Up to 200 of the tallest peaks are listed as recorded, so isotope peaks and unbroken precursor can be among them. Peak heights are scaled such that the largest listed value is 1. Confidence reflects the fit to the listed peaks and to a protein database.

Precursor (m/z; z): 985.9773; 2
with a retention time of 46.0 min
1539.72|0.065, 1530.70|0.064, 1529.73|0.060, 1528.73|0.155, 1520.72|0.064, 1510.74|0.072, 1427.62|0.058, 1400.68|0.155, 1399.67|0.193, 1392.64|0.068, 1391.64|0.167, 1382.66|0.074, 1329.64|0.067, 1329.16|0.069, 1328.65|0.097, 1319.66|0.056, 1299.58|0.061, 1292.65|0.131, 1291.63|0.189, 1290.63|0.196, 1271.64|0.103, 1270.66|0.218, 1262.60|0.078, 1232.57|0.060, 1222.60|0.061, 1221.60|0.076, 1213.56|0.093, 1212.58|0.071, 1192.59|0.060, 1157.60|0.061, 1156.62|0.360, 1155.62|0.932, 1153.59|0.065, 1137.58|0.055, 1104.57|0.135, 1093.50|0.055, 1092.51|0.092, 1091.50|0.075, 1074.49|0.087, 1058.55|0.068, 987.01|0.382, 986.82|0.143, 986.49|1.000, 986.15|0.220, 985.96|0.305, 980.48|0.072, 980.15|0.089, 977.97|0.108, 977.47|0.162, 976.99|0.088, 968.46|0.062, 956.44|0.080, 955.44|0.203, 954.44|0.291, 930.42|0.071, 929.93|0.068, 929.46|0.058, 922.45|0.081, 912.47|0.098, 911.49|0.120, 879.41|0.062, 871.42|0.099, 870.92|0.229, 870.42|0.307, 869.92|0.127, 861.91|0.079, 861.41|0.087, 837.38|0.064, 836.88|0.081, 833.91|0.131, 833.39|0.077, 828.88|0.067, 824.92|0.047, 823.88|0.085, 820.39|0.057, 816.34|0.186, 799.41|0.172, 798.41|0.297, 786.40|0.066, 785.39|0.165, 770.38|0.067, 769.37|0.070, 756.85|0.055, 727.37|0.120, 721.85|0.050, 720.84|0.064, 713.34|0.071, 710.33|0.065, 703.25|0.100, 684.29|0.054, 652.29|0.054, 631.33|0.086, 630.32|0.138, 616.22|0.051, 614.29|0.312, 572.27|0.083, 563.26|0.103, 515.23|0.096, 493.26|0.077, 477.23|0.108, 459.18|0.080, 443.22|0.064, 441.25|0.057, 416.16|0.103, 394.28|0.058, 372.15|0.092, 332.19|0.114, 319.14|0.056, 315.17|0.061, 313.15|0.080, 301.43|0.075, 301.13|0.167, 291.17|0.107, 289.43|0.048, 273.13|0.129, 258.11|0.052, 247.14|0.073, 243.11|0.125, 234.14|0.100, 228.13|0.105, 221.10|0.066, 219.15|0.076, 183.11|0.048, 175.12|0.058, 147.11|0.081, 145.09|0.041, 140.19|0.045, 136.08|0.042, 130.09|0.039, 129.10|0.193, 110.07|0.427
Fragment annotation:
147.11	y1 +K
234.14	y2 +S
477.23	y4 +AD(cam)
614.29	y5 +H
727.37	y6 +I
798.41	y7 +A
911.49	y8 +I
1058.55	y9 +F
1155.62	y10 +P
1270.66	y11 +D
1399.67	y12 +E
1528.73	y13 +E
828.88	y14 2+ +Q
315.17	b3 +ISN
443.22	b4 +Q
572.27	b5 +E
816.34	b7 +ED
129.10	y1-H2O
130.09	y1-NH3
1137.58	y10-H2O
1382.66	y12-NH3
1510.74	y13-H2O
820.39	y14-NH3 2+
183.11	b2-H2O
684.29	b6-NH3
976.99	parent-H2O 2+
977.47	parent-NH3 2+
372.15	int(NQE)
459.18	int(SNQE)
110.07	imm(H)
977.97	parent-NH3 2+ isotope
1156.62	y10 isotope
1400.68	y12 isotope
1529.73	y13 isotope
Match: ISNQEEDPFIAIHAD(cam)SK
Estimated confidence: 0.65
Alternatives: ISNQEEDPFIAIH(cam)ADSK [0.05]; another sequence or form [0.30]
Observed mass: 1969.940 Da

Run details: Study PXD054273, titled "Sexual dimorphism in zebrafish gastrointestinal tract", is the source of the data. Organism: Danio rerio. Conditions of this sample: material: gastrointestinal tract. Proteolytic enzyme: trypsin. Instrument and fragmentation method: Q Exactive HF, HCD.